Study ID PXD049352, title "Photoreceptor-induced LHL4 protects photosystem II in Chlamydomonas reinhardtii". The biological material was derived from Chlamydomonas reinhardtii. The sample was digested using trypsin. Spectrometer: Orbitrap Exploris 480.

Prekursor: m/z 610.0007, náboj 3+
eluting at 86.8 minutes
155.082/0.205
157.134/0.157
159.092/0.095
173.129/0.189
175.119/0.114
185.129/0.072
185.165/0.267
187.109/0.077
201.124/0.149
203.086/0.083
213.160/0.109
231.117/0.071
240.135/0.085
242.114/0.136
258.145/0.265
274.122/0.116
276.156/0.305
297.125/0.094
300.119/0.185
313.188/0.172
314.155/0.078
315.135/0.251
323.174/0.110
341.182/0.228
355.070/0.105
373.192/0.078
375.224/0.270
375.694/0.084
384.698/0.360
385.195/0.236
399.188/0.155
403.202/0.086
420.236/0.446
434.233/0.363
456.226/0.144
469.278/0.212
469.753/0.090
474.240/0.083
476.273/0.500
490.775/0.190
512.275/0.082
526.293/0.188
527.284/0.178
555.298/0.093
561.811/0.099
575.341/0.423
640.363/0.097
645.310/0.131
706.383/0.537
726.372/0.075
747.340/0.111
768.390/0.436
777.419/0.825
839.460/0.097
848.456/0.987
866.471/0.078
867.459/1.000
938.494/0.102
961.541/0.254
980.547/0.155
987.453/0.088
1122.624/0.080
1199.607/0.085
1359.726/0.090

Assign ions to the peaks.
y2 at 276.16; y3 at 375.22; y4 at 476.27; y5 at 575.34; y6 at 706.38; y7 at 777.42; y8 at 848.46; y9 at 961.54; y13 at 1359.73; b2 at 155.08; b3 at 242.11; b4 at 341.18; b5 at 469.28; b8 at 768.39; b8 2+ at 384.70; b9 at 867.46; b9 2+ at 434.23; b10 at 980.55; b10 2+ at 490.78; b11 2+ at 526.29; b12 at 1122.62; b12 2+ at 561.81; y2-H2O at 258.15; b4-H2O at 323.17; b8-H2O 2+ at 375.69; a4 at 313.19; a9 at 839.46; int LA-CO at 157.13; int VT-CO at 173.13; int LA at 185.13; int VL-CO at 185.17; int SV at 187.11; int VT at 201.12; int AM at 203.09; int VL at 213.16; int MV at 231.12; int AAM at 274.12; int PSD at 300.12; int AAMV at 373.19; int PSDV at 399.19; int AMVT at 403.20; int PSDVL at 512.28

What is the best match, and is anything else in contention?
PGSVKPSDVLAAMVTVEK 99%